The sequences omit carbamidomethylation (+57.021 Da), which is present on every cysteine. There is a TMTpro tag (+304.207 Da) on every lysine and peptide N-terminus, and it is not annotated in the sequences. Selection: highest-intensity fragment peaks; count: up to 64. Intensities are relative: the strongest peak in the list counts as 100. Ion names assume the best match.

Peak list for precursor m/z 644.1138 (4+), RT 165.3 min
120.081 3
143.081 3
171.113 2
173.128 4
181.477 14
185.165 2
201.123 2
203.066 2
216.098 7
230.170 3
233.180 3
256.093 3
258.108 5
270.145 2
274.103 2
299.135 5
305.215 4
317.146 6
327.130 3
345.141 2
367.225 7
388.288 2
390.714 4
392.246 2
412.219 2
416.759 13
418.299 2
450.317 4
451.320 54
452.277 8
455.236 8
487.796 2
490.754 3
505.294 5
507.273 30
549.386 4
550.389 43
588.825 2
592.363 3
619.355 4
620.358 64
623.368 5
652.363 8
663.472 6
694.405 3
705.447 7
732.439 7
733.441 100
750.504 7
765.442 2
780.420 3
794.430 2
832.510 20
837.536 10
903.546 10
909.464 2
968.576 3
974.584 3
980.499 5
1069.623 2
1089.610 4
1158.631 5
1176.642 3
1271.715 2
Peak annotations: 143.081 int AA | 171.113 int VA | 173.128 int SI-CO | 201.123 int SI | 203.066 int DS | 216.098 int TN | 256.093 int ADS-H2O | 258.108 int AAD | 274.103 int ADS | 299.135 int TNT-H2O | 305.215 intact tag | 317.146 int TNT | 345.141 int AADS | 392.246 b1 | 451.320 y1 | 507.273 b2 | 550.389 y2 | 592.363 a3 | 620.358 b3 | 663.472 y3 | 705.447 a4 | 733.441 b4 | 750.504 y4 | 832.510 b5 | 837.536 y5 | 903.546 b6 | 968.576 y6 | 974.584 b7 | 1069.623 y7 | 1089.610 b8 | 1158.631 b9-H2O | 1176.642 b9 | 1271.715 b10-H2O
Sequence: SDLLVAADSITNTMSSLVK
How sure: 0.99
Elemental formula: C99[13C]14H195N23[15N]4O37S
Mass error: -0.7 ppm
Backbone bonds with an ion: 16 of 18
Source protein: Dystrobrevin alpha (Dtna, Q9D2N4)
Residues: 619-637
Observed mass: 2572.426 Da

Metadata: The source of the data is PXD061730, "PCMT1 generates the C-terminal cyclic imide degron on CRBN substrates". Species in the dataset: Homo sapiens and Mus musculus. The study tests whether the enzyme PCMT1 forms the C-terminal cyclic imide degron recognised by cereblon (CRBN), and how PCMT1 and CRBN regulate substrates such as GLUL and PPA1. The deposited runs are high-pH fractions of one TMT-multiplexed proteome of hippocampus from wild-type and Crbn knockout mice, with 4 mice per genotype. Experimental condition: run type: fraction series; material: hippocampus; tmt channels: wild type and Crbn knockout mice (4 each); fraction: 7. The protein sample was treated with trypsin for digestion. These are HCD spectra acquired on Orbitrap Eclipse.